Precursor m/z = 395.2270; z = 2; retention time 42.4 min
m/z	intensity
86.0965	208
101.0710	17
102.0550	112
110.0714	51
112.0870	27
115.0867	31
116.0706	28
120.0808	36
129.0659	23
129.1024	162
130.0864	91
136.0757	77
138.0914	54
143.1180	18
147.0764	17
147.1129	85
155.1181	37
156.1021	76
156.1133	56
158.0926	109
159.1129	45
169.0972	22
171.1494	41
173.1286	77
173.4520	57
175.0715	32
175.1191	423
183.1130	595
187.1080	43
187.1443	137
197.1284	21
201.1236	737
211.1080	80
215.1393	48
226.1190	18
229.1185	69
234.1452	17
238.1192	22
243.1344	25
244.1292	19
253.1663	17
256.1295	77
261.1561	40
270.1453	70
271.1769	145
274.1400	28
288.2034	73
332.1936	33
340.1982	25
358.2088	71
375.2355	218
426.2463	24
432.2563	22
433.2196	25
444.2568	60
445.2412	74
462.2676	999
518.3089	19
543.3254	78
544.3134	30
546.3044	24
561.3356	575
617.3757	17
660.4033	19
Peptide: EVVSSLR
Confidence: 99%
Alternatives: n/a
Mods: none
Formula: C33H60N10O12
Calculated monoisotopic mass: 788.4392 Da
Precursor error: +0.3 ppm
Share of listed intensity explained: 66%
Bond coverage: 6 of 6
Measured neutral mass: 788.439 Da
Order taken from the database: none
What each peak is: 462.27 (y4), 201.12 (a2), 561.34 (y5), 175.12 (y1), 375.24 (y3), 86.10 (immonium L/I), 271.18 (y2-NH3), 102.06 (a1), 158.09 (y1-NH3), 211.11 (b2-H2O), 543.33 (y5-H2O), 256.13 (int. VSS-H2O), 445.24 (y4-NH3), 288.20 (y2), 358.21 (y3-NH3), 229.12 (b2), 444.26 (y4-H2O), 159.11 (int. VS-CO), 187.11 (int. VS), 175.07 (int. SS), 544.31 (y5-NH3), 274.14 (int. VSS), 112.09 (immonium R-NH3), 169.10 (int. VS-H2O), 660.40 (y6), 147.08 (int. SS-CO)

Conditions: The sample under study is from Fusobacterium nucleatum subsp. nucleatum ATCC 23726. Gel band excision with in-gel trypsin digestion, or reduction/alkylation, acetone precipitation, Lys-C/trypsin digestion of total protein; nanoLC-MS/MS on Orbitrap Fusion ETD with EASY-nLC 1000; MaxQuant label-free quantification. Sample details: strain: ATCC 23726; material: cells; genome: NZ_CP028109.1. Protease for the digest: trypsin. Fragmentation was carried out by HCD, with Orbitrap Fusion as the instrument.